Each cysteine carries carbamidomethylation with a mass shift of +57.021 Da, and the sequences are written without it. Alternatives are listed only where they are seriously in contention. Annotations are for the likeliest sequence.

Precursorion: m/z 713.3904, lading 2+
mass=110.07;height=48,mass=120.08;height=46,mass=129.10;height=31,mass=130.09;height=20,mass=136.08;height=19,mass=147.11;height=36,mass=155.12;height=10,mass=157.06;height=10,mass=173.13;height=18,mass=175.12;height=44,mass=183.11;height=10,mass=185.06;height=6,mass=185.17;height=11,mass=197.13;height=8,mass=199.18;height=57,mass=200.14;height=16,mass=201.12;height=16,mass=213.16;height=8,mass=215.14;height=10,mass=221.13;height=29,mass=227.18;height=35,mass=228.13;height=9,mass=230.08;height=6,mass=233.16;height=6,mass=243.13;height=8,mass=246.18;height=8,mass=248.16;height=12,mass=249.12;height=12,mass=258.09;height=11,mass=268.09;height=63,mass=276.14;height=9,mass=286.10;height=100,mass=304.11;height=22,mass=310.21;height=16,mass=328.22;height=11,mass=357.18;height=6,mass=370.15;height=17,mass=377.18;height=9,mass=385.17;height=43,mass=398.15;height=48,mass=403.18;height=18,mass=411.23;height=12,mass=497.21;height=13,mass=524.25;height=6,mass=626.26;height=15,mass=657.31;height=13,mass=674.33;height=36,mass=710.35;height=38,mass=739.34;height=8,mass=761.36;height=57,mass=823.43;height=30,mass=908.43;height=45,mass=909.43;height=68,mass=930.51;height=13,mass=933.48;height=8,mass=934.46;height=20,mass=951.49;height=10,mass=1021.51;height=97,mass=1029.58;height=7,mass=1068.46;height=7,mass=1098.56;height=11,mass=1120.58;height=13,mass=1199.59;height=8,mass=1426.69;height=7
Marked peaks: 147.11 = y1, 248.16 = y2, 411.23 = y3, 710.35 = y6, 823.43 = y7, 951.49 = y8, 1098.56 = y9, 227.18 = b2, 328.22 = b3, 129.10 = y1-H2O, 130.09 = y1-NH3, 933.48 = y8-H2O, 934.46 = y8-NH3, 310.21 = b3-H2O, 199.18 = a2, 377.18 = TFQ internal, 120.08 = immonium F, 136.08 = immonium Y
ID: LLTFQLGNQYTK
Confidence in the match: very strong
Mods: none
Elemental formula: C66H104N16O19
Monoisotopic mass: 1424.7664 Da
Precursor mass error: -0.1 ppm
Backbone bonds with an ion: 8 of 11
Order not shown by the fragments: G7-Q9

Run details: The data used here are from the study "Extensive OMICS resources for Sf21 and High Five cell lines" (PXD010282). Species in the dataset: Spodoptera frugiperda and Trichoplusia ni. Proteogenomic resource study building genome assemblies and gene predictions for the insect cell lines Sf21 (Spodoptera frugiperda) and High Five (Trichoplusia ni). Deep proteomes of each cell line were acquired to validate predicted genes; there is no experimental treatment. Conditions of this sample: strain: Sf21; material: cells; extract: tryptic peptides, high pH reversed-phase prefractionated; method: MaxQuant Andromeda peak list, HCD FTMS. The peptides come from proteins digested with trypsin. Where isotope peaks gave a fragment's charge, it was converted to its singly charged m/z.